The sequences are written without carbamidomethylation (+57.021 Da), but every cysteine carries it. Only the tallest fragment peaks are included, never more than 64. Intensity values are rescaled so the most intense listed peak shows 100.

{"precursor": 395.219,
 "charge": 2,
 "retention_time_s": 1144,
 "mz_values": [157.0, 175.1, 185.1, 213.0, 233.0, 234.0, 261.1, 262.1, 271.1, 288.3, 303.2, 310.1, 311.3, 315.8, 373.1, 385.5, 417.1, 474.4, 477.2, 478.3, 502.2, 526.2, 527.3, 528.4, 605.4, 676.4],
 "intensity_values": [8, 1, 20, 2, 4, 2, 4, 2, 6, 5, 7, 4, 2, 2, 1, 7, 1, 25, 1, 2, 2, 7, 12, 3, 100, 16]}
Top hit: IAMGEIR - firm, 99%
Modifications: none; Calculated monoisotopic mass: 788.4215 Da; Order taken from the database: G4-E5
Fragment assignments: 605.4 = y5, 474.4 = y4, 185.1 = b2, 676.4 = y6, 303.2 = y5²⁺, 271.1 = y2-NH3, 502.2 = b5, 175.1 = y1

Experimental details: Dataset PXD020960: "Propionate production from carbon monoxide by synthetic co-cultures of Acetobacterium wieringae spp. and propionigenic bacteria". The study covers Acetobacterium wieringae and Anaerotignum neopropionicum DSM 3847. Recorded for this sample: strain: Acetobacterium wieringae strain JM + Anaerotignum neopropionicum DSM 3847; material: cell pellet; treatment: carbon monoxide with 20 mM acetate; medium: basal medium with 1 mM formate, 0.1 g/L yeast extract, 20 mM acetate, CO/N2/CO2 (50:30:20) headspace; time: day 4; extract: SDS lysate, in-gel trypsin digest; fraction: gel slice 1. Enzyme used for proteolysis: trypsin. Peptides were fragmented with CID and the spectra were recorded on LTQ Orbitrap. Fragment m/z values are accurate only to about 0.5.